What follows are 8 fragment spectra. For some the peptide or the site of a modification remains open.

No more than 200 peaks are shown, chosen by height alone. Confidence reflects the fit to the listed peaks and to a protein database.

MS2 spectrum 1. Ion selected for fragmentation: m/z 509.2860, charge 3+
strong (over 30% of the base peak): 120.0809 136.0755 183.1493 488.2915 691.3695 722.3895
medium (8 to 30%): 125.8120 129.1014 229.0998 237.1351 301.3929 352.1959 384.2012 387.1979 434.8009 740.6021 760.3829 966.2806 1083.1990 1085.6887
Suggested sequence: IHTPELIAYPMLK - 0.90
Intensity explained: 52% | Order not fixed by the main ion series: I1-T3, P4-L6, A8-Y9, P10-K13
Annotation:
129.1014: y1-18
136.0755: imm Y
229.0998: internal PM
352.1959: b3
488.2915: y4
691.3695: b6
722.3895: y6

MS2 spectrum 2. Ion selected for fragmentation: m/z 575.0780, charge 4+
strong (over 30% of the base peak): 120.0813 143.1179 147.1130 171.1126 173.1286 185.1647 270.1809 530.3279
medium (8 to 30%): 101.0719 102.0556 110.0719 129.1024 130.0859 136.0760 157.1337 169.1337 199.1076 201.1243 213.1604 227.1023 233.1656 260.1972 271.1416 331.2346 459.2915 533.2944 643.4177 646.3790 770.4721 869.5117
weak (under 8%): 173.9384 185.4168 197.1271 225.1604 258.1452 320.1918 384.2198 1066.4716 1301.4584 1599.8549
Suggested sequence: GLVLFTYLHLAAEPELAQALK - 0.90
Intensity explained: 71% | Order not fixed by the main ion series: G1-L2, L4-F5, T6-E13, P14-E15, L16-A17
Annotation:
101.0719: imm Q
102.0556: imm E
110.0719: imm H
120.0813: imm F
129.1024: y1-18
130.0859: y1-17
136.0760: imm Y
143.1179: a2
147.1130: y1
171.1126: b2
185.1647: internal LV-28
199.1076: internal EP-28
213.1604: internal LV
227.1023: internal EP
260.1972: y2
270.1809: b3
271.1416: internal AQA
331.2346: y3
459.2915: y4
530.3279: b5
643.4177: y6
869.5117: y8

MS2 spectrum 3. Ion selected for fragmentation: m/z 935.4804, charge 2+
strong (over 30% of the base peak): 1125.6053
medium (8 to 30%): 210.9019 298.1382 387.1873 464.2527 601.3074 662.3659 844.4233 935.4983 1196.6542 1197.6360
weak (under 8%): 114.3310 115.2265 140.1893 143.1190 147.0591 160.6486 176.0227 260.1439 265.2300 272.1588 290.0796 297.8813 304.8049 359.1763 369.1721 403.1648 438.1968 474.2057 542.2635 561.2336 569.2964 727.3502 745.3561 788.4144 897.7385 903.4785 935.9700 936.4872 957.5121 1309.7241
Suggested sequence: TGIDC[+71.0371]LAPALGSVHGPYK - 0.90
Annotation:
272.1588: b3
290.0796: internal DC[+71.0371]
359.1763: internal C[+71.0371]LA
369.1721: b4-18
387.1873: b4
403.1648: internal IDC[+71.0371]
464.2527: y4
561.2336: b5
601.3074: y5
727.3502: b7-18
745.3561: b7
844.4233: y8
957.5121: y9
1125.6053: y11
1196.6542: y12
1309.7241: y13

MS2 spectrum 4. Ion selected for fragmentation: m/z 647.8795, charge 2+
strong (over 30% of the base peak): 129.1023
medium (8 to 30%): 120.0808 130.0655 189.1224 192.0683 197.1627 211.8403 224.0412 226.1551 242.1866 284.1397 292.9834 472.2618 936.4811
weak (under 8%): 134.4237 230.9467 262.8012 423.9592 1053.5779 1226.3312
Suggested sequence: KLVPSKFNAYK - 0.60; something else - 0.40
Annotation:
120.0808: imm F
129.1023: y1-18
242.1866: b2
936.4811: y8-18
1053.5779: y9

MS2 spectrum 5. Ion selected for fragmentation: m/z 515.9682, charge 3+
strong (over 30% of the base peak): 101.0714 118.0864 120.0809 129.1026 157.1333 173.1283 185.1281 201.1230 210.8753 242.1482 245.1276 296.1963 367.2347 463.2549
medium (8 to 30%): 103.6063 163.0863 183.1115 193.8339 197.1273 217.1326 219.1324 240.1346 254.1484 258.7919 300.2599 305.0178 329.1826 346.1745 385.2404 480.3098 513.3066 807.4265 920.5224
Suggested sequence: LAISLQISEKPFTV - 0.99
Intensity explained: 68% | Order not fixed by the main ion series: L1-A2, I3-S4, L5-Q6, S8-K10, P11-F12
Annotation:
101.0714: imm Q
118.0864: y1
120.0809: imm F
157.1333: a2
185.1281: b2
201.1230: y2-18
217.1326: internal PF-28
219.1324: y2
242.1482: internal LQ
245.1276: internal PF
329.1826: internal SLQ
346.1745: internal PFT
367.2347: b4-18
385.2404: b4
463.2549: y4
480.3098: b5-18
807.4265: y7
920.5224: y8

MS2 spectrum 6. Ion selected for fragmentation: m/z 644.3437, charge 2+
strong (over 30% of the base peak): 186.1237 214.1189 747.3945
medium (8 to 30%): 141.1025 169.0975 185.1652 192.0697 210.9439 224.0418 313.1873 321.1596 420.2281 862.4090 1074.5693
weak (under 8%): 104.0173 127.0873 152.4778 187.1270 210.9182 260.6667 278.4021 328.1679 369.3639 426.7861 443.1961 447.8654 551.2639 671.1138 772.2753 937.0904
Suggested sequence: NVVIDPVMVC[+71.0371]K - 0.90
Annotation:
186.1237: a2
187.1270: a2 iso1
214.1189: b2
313.1873: b3
321.1596: y2
328.1679: internal PVM
420.2281: y3
443.1961: internal DPVM
551.2639: y4
747.3945: y6
862.4090: y7
1074.5693: y9

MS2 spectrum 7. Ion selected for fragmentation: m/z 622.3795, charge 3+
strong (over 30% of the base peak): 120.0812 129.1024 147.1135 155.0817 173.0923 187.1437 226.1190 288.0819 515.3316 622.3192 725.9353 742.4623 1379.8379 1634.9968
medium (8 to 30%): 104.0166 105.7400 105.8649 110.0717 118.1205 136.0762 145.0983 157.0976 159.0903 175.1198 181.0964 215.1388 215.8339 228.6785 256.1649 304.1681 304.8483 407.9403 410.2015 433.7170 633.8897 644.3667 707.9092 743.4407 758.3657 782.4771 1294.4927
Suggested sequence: TLIPDITQKILVNQLR - 0.60; something else - 0.40
Annotation:
175.1198: y1
187.1437: a2
215.1388: b2
742.4623: y6

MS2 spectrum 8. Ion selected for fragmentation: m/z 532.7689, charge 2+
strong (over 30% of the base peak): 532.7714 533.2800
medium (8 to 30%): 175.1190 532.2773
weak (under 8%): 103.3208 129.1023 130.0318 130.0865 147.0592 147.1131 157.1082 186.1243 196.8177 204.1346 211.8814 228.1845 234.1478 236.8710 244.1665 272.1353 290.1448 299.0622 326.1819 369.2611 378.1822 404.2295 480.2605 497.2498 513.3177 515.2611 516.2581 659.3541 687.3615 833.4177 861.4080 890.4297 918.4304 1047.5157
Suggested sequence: RVIGSC[+71.0371]C[+71.0371]GK - 0.90
Annotation:
129.1023: y1-18
130.0865: y1-17
147.1131: y1
186.1243: y2-18
204.1346: y2
228.1845: a2
369.2611: b3
378.1822: y3
513.3177: b5
532.7714: prec^2+
687.3615: b6
833.4177: a7
861.4080: b7
890.4297: y8-18
918.4304: b8

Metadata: The sample originates from Bacillus subtilis subsp. subtilis str. 168. The digesting enzyme was trypsin. MS/MS acquired on Q Exactive.